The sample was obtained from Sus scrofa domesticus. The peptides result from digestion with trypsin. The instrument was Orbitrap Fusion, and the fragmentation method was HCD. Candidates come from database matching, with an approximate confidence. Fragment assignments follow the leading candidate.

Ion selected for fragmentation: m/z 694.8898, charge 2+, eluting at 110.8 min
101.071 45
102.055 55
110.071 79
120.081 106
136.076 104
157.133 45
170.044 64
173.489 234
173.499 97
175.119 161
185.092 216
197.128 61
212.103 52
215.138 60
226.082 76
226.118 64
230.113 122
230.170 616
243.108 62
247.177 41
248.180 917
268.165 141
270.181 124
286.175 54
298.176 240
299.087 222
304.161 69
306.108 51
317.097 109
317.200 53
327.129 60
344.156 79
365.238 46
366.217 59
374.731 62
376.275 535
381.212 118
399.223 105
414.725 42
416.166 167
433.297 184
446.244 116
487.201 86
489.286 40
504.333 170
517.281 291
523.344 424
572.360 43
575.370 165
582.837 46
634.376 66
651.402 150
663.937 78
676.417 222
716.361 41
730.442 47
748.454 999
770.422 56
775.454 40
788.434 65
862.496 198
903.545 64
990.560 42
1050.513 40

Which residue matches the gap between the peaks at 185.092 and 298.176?
Difference 113.084, in line with leucine or isoleucine (L/I) (residue mass 113.084).

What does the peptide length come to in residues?
Number of residues: 10.

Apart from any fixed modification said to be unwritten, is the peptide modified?
Yes, it bears acetylation on the N-terminus and a TMT 6/10/11-plex tag on K10.

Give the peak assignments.
376.275 y1 +K(+229.16)
523.344 y2 +F
651.402 y3 +Q
748.454 y4 +P
862.496 y5 +N
990.560 y6 +Q
185.092 b2 +(+42.01)-AA
298.176 b3 +L
399.223 b4 +T
634.376 y3-NH3
730.442 y4-H2O
381.212 b4-H2O
270.181 a3
268.165 internal-ALT-H2O
286.175 internal-ALT
344.156 internal-TQN
101.071 imm(Q)
120.081 imm(F)
230.170 cleaved tag

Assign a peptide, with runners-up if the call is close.
(+42.01)-AALTQNPQFK(+229.16) (confident, 99%)